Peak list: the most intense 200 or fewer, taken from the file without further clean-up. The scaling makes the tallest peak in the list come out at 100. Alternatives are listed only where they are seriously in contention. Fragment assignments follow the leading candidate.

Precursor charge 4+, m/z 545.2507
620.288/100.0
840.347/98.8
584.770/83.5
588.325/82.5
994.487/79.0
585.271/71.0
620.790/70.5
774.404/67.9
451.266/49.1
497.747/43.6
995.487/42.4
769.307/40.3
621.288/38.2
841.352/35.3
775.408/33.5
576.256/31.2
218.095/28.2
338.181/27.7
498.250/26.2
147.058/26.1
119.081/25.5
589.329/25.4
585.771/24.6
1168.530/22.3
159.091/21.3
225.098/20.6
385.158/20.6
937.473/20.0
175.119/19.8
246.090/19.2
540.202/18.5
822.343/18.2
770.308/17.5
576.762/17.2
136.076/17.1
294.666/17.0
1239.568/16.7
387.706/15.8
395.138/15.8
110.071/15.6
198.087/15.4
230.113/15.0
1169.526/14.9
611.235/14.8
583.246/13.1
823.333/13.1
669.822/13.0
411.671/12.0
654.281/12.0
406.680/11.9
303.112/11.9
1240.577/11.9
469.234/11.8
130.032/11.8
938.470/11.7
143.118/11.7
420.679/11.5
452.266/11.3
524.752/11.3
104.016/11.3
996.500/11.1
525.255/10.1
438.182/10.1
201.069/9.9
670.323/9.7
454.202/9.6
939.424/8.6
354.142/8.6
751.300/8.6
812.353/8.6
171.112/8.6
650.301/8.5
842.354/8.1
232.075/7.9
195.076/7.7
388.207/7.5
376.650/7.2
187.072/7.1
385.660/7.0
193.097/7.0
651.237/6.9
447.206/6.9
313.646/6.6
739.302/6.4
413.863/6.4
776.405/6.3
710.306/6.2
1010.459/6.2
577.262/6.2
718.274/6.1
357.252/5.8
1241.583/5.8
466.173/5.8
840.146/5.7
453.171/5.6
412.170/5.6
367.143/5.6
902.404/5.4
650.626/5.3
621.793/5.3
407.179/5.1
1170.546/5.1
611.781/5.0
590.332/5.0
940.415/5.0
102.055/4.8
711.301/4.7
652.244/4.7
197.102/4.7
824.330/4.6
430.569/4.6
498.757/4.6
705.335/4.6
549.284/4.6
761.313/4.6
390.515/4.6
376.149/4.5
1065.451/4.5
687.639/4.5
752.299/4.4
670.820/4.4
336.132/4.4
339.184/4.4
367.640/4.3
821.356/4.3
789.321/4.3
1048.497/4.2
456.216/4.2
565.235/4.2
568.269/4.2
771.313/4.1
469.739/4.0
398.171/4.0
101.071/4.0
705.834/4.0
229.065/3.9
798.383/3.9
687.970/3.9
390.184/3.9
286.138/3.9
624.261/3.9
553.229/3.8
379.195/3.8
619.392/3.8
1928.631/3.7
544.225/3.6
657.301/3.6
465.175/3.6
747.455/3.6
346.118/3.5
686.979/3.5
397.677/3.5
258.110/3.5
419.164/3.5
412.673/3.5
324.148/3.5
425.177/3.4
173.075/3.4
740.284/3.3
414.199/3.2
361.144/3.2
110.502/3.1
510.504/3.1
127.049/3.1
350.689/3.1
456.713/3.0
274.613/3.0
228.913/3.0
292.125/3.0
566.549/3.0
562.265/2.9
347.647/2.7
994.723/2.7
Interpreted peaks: y1+ +R at 175.119, y2+ +Y at 338.181, y3+ +L at 451.266, y4+ +H at 588.325, y4++ at 294.666, y5+ +W at 774.404, y5++ at 387.706, y6+ +Y at 937.473, y6++ at 469.234, y7+ +G at 994.487, y7++ at 497.747, y8+ +C[+71.0371] at 1168.530, y8++ at 584.770, y8+++ at 390.184, y9+ +A at 1239.568, y9++ at 620.288, y9+++ at 413.863, y10++ +V at 669.822, y11++ +A at 705.335, y16+++ at 650.301, b2+ +TQ at 230.113, b4+ +SH at 454.202, b5+ +E at 583.246, b5++ at 292.125, b6+ +A at 654.281, b7+ +D at 769.307, b7++ at 385.158, b8+ +A at 840.347, b8++ at 420.679, b9+ +V at 939.424, b10+ +A at 1010.459, y5-NH3++ at 379.195, y8-NH3++ at 576.256, y9-NH3++ at 611.781, b5-H2O+ at 565.235, b7-H2O+ at 751.300, b7-H2O++ at 376.149, b7-NH3++ at 376.650, b8-H2O+ at 822.343, b8-H2O++ at 411.671, a8+ at 812.353, int AV-CO at 143.118, int AV at 171.112, int AD at 187.072, int SH-CO at 197.102, int AC[+71.0371]-CO at 218.095, int SH at 225.098, int C[+71.0371]G at 232.075, int AC[+71.0371] at 246.090, int ADA at 258.110, int DAV at 286.138, int AC[+71.0371]G at 303.112, int SHE-H2O at 336.132, int SHE at 354.142, int C[+71.0371]GY at 395.138, int SHEA at 425.177, int HEAD at 453.171, int AC[+71.0371]GY at 466.173, imm(Q) at 101.071, imm(E) at 102.055, imm(H) at 110.071, imm(Y) at 136.076, imm(W) at 159.091, y2+ isotope at 339.184, b7++ isotope at 385.660, y5++ isotope at 388.207, y8+++ isotope at 390.515, b8-H2O++ isotope at 412.170, b8-H2O++ 2nd isotope at 412.673, y9+++ isotope at 414.199, y3+ isotope at 452.266, y6++ isotope at 469.739, y7++ isotope at 498.250, y7++ 2nd isotope at 498.757, y8-NH3++ isotope at 576.762, y8-NH3++ 2nd isotope at 577.262, y8++ isotope at 585.271, y8++ 2nd isotope at 585.771, y4+ isotope at 589.329, y4+ 2nd isotope at 590.332, y9++ isotope at 620.790, y9++ 2nd isotope at 621.288, y9++ 3rd isotope at 621.793, y10++ isotope at 670.323, y10++ 2nd isotope at 670.820, y11++ isotope at 705.834, b7-H2O+ isotope at 752.299, b7+ isotope at 770.308, b7+ 2nd isotope at 771.313, y5+ isotope at 775.408, y5+ 2nd isotope at 776.405, b8+ isotope at 841.352, b8+ 2nd isotope at 842.354, y6+ isotope at 938.470, y7+ isotope at 995.487, y8+ isotope at 1169.526, y9+ isotope at 1240.577, y9+ 2nd isotope at 1241.583
Proposed peptide: TQSHEADAVAC[+71.0371]GYWHLYR
Estimated confidence: good, 90%
Alternatives: nothing close
Modified residues: propionamide on C11
Calculated mass: 2176.9749 Da
Explained intensity: 80%
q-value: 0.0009
Species: Eubacterium maltosivorans
Neutral mass: 2176.974 Da
Residues whose order the peaks leave open: T1-Q2, S3-H4

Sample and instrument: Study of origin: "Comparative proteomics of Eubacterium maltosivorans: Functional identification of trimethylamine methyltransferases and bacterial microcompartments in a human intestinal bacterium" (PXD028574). Source species: Eubacterium maltosivorans. Recorded for this sample: material: cells; medium: basal medium with 2.5 g/L peptone and 2.5 g/L yeast extract; treatment: carnitine; dose: 20 mM; time: late exponential phase. Protein cleavage by trypsin. Spectra were recorded on Orbitrap Exploris 480 using HCD fragmentation.